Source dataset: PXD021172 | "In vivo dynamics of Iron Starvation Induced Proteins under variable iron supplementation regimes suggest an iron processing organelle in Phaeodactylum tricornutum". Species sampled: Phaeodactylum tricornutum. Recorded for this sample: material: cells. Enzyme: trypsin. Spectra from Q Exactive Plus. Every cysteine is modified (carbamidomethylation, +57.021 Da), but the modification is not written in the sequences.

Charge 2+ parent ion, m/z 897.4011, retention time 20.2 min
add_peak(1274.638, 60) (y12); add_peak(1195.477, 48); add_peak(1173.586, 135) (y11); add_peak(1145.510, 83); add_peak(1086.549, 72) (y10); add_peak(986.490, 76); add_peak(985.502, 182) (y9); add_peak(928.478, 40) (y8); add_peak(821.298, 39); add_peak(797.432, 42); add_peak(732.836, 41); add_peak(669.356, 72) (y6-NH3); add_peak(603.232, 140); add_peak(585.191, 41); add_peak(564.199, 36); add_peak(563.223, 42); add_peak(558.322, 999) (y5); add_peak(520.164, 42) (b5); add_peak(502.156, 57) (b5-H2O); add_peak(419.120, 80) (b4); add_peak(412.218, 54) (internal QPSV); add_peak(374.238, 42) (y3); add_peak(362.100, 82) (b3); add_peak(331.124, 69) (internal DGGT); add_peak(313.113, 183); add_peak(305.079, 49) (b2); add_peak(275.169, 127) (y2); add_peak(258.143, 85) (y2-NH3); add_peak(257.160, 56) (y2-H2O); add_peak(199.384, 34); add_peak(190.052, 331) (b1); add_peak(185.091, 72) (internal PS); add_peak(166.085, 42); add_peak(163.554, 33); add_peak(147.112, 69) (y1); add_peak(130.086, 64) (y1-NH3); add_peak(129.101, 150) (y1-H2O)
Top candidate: (+42.01)-M(+15.99)DGGTTSTGNQQPSVQK - confident
PTMs: acetylation on the N-terminus and oxidation on M1 | Molecular formula: C70H116N22O31S | Theoretical neutral mass: 1792.7898 Da | Explained intensity: 77% | Protein match: Uncharacterized protein (PTTT1_LOCUS38166, A0A8J9X7M4) | Position in protein: 1-17 | Taxon: Phaeodactylum tricornutum | Neutral mass: 1792.788 Da | Residues the ladder does not order: N10-Q12, P13-S14